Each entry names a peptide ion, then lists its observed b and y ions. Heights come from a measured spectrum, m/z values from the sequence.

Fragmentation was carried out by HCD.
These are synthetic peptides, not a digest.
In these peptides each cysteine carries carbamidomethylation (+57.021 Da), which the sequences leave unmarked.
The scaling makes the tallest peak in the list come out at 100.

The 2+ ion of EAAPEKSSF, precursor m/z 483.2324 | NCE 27
166.086 11 y1
201.087 16 b2
253.118 3 y2
272.124 6 b3
347.674 100 y6^2
383.193 16 y7^2
468.245 8 y4
597.288 8 y5
694.341 65 y6
765.378 16 y7
800.378 2 b8
836.415 1 y8

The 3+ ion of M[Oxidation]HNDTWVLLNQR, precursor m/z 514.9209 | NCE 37
175.119 17 y1
285.102 22 b2
303.178 8 y2
308.113 1 b5^2
322.198 1 y5^2
399.145 7 b3
401.153 2 b6^2
417.220 48 y3
514.171 16 b4
530.305 80 y4
615.219 24 b5
643.389 100 y5
742.457 24 y6
801.298 17 b6
900.367 7 b7
928.536 2 y7

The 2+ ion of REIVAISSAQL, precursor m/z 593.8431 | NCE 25
132.102 49 y1
260.160 43 y2
331.198 14 y3
341.716 20 b6^2
385.232 26 b7^2
399.235 9 b3
498.303 27 b4
505.262 14 y5
569.341 48 b5
618.346 22 y6
682.425 89 b6
769.457 39 b7
856.489 60 b8
927.526 100 b9
1055.584 32 b10

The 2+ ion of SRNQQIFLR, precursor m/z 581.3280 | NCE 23
175.119 100 y1
244.140 17 b2
435.271 10 y3
437.730 13 b7^2
459.761 13 y7^2
494.272 10 b8^2
548.355 13 y4
727.385 36 b6
874.453 28 b7
918.516 47 y7
987.537 70 b8

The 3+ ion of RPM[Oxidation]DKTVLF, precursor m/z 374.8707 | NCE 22
166.086 100 y1
254.161 6 b2
279.170 5 y2
322.663 1 b5^2
373.187 5 b6^2
401.197 2 b3
422.721 42 b7^2
479.263 37 b8^2
516.224 6 b4
644.318 15 b5
745.366 7 b6
844.435 3 b7

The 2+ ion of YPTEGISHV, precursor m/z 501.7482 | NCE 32
118.086 3 y1
255.145 33 y2
261.123 15 b2
342.177 32 y3
362.171 6 b3
371.690 1 y7^2
420.217 100 y8^2
443.209 4 b8^2
455.261 5 y4
491.214 2 b4
512.283 35 y5
641.325 34 y6
661.319 2 b6
742.373 75 y7
748.351 3 b7
839.426 25 y8

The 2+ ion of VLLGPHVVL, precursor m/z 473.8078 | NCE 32
132.102 15 y1
213.160 100 b2
231.170 6 y2
309.192 5 b6^2
326.244 3 b3
358.726 3 b7^2
367.732 4 y7^2
467.298 12 y4
564.350 24 y5
617.377 24 b6
621.372 38 y6
716.445 26 b7
734.456 80 y7
815.514 5 b8
847.540 20 y8